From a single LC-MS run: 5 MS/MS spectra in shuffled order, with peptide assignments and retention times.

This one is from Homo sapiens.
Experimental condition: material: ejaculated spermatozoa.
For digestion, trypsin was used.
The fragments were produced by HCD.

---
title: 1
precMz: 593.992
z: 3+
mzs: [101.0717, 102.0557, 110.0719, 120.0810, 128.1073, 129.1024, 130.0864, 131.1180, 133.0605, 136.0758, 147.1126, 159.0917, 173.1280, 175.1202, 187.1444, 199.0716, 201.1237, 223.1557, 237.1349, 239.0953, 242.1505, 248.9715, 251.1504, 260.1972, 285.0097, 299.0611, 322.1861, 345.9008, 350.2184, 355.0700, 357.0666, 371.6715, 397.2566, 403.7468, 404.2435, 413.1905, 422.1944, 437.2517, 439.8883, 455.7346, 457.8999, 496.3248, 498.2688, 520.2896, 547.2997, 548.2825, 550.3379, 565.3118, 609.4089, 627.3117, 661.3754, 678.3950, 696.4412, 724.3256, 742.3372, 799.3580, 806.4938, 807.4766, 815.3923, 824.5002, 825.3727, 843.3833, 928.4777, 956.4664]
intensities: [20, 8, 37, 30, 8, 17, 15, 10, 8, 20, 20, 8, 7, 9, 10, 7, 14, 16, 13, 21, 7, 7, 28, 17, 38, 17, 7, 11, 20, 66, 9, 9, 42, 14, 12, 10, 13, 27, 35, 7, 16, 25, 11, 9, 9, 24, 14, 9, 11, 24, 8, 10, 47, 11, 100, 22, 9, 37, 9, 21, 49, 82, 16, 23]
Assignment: [+42.0106]-LRDAEDTLQSLVHIK
Confidence in the match: 0.99
Peaks accounted for:
147.1126  y1 +K
260.1972  y2 +I
397.2566  y3 +H
496.3248  y4 +V
609.4089  y5 +L
696.4412  y6 +S
824.5002  y7 +Q
498.2688  b4
627.3117  b5 +E
742.3372  b6 +D
371.6715  b6^2
843.3833  b7 +T
422.1944  b7^2
956.4664  b8 +L
129.1024  y1-H2O
130.0864  y1-NH3
806.4938  y7-H2O
807.4766  y7-NH3
403.7468  y7-H2O^2
404.2435  y7-NH3^2
724.3256  b6-H2O
825.3727  b7-H2O
413.1905  b7-H2O^2
128.1073  a1
815.3923  a7
928.4777  a8
173.1280  internal-SL-CO
201.1237  internal-SL
223.1557  internal-HI-CO
237.1349  internal-VH
242.1505  internal-LQ
251.1504  internal-HI
350.2184  internal-LVH
437.2517  internal-SLVH
101.0717  imm Q
102.0557  imm E
110.0719  imm H
Recorded at 47.1 min

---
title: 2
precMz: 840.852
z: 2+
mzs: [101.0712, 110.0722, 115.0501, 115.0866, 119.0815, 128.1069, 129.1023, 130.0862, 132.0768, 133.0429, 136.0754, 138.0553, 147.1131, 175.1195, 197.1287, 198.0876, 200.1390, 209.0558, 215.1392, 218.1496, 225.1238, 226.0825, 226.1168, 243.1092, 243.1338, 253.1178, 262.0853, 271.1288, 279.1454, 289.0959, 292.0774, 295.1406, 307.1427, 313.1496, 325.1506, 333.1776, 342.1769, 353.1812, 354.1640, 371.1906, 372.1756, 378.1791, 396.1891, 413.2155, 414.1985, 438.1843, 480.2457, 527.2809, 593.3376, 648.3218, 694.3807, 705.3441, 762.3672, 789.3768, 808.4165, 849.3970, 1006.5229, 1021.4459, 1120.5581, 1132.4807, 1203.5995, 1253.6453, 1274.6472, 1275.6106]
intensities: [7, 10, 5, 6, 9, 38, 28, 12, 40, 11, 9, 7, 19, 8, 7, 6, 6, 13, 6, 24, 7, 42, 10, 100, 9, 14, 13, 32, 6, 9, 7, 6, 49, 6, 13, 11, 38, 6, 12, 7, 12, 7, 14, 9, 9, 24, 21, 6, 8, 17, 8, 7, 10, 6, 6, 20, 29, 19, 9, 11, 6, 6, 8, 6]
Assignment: [+42.0106]-IDTC[+57.0215]QGDSGGPLMC[+57.0215]K
Confidence in the match: 0.99
Peaks accounted for:
147.1131  y1 +K
307.1427  y2 +C[+57.0215]
438.1843  y3 +M
648.3218  y5 +PL
705.3441  y6 +G
762.3672  y7 +G
849.3970  y8 +S
1021.4459  y10 +GD
271.1288  b2 +[+42.0106]-ID
372.1756  b3 +T
129.1023  y1-H2O
130.0862  y1-NH3
1132.4807  y11-NH3
253.1178  b2-H2O
354.1640  b3-H2O
128.1069  a1
243.1338  a2
101.0712  imm Q
133.0429  imm C(cam)
Recorded at 32.4 min

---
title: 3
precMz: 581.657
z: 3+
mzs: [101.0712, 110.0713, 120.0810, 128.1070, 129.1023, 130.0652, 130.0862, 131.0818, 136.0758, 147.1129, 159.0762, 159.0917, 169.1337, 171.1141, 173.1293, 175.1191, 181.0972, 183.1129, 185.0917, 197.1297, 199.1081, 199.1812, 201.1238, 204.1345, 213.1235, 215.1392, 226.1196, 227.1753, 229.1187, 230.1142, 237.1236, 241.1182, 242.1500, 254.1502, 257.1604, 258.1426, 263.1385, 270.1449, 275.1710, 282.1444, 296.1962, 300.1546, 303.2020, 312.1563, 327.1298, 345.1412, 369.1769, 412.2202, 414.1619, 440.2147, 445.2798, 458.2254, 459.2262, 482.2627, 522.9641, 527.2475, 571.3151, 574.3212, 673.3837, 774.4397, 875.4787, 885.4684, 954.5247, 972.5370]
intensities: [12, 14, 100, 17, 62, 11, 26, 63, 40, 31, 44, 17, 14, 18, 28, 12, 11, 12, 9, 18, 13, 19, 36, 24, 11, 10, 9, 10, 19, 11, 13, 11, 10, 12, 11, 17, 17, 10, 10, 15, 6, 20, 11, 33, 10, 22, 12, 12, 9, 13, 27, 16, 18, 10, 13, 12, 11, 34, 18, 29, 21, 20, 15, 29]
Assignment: SAADLISLPTTVEGLQK
Confidence in the match: 0.99
Peaks accounted for:
147.1129  y1 +K
275.1710  y2 +Q
445.2798  y4 +GL
574.3212  y5 +E
673.3837  y6 +V
774.4397  y7 +T
875.4787  y8 +T
972.5370  y9 +P
159.0762  b2 +SA
230.1142  b3 +A
345.1412  b4 +D
458.2254  b5 +L
571.3151  b6 +I
129.1023  y1-H2O
130.0862  y1-NH3
257.1604  y2-H2O
258.1426  y2-NH3
954.5247  y9-H2O
327.1298  b4-H2O
440.2147  b5-H2O
131.0818  a2
300.1546  internal-ADL
101.0712  imm Q
Recorded at 49.0 min

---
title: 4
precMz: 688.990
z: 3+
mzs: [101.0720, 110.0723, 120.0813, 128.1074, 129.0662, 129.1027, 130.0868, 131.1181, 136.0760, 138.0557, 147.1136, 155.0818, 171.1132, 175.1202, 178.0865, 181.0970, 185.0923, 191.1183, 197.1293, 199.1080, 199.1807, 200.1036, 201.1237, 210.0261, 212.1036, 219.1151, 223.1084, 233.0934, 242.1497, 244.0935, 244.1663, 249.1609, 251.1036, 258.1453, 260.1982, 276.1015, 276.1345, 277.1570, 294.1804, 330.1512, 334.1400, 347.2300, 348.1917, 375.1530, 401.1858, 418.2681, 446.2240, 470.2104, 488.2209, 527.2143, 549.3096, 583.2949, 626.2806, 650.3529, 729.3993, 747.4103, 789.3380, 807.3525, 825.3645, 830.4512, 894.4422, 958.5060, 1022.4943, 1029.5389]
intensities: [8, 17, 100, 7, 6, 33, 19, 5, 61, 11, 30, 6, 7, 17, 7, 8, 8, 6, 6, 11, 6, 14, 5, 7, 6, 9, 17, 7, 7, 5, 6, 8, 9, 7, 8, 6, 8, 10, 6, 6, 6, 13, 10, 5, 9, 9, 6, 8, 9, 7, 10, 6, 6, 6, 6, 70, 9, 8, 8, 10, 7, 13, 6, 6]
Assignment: YSTTSDAVFAGAM[+15.9949]PTMASIK
Confidence in the match: 0.99
Peaks accounted for:
147.1136  y1 +K
260.1982  y2 +I
347.2300  y3 +S
418.2681  y4 +A
549.3096  y5 +M
650.3529  y6 +T
747.4103  y7 +P
894.4422  y8 +M[+15.9949]
251.1036  b2 +YS
825.3645  b8
129.1027  y1-H2O
130.0868  y1-NH3
201.1237  y4-NH3^2
729.3993  y7-H2O
830.4512  y8-CH4SO
958.5060  y10-CH4SO
1029.5389  y11-CH4SO
233.0934  b2-H2O
334.1400  b3-H2O
807.3525  b8-H2O
223.1084  a2
101.0720  internal-AG-CO
129.0662  internal-AG
171.1132  internal-AV
181.0970  internal-PT-H2O
191.1183  internal-FA-CO
199.1080  internal-PT
200.1036  internal-AGA
219.1151  internal-FA
276.1015  internal-GAM[+15.9949]
276.1345  internal-FAG
330.1512  internal-PTM
375.1530  internal-TSDA
401.1858  internal-PTMA
488.2209  internal-PTMAS
120.0813  imm F
136.0760  imm Y
Recorded at 40.0 min

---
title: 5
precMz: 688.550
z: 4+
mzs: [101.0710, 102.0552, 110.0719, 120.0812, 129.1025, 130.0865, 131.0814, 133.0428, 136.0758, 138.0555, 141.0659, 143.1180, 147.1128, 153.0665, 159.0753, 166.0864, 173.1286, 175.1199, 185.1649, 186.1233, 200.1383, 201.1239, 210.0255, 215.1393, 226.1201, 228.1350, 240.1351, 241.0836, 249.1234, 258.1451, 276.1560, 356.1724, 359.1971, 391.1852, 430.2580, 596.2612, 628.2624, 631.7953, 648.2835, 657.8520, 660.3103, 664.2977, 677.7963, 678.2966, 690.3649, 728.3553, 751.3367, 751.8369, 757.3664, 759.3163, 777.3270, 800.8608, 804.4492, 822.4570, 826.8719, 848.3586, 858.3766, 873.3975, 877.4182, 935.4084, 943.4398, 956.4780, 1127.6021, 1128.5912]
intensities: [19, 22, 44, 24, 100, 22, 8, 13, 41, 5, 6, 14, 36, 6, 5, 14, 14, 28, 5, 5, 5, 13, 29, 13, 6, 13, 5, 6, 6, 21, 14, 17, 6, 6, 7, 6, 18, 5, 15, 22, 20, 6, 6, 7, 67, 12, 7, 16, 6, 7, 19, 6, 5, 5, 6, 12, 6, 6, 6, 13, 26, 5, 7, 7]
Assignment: AFHSDVAM[+15.9949]QDHVFVDTSAEEQDEK
Confidence in the match: 0.99
Peaks accounted for:
147.1128  y1 +K
276.1560  y2 +E
391.1852  y3 +D
648.2835  y5 +EQ
777.3270  y6 +E
848.3586  y7 +A
356.1724  b3 +AFH
628.2624  b11^2
677.7963  b12^2 +V
751.3367  b13^2 +F
800.8608  b14^2 +V
858.3766  b15^2 +D
129.1025  y1-H2O
130.0865  y1-NH3
258.1451  y2-H2O
759.3163  y6-H2O
101.0710  imm Q
102.0552  imm E
110.0719  imm H
120.0812  imm F
678.2966  b12^2 M+1
Recorded at 28.4 min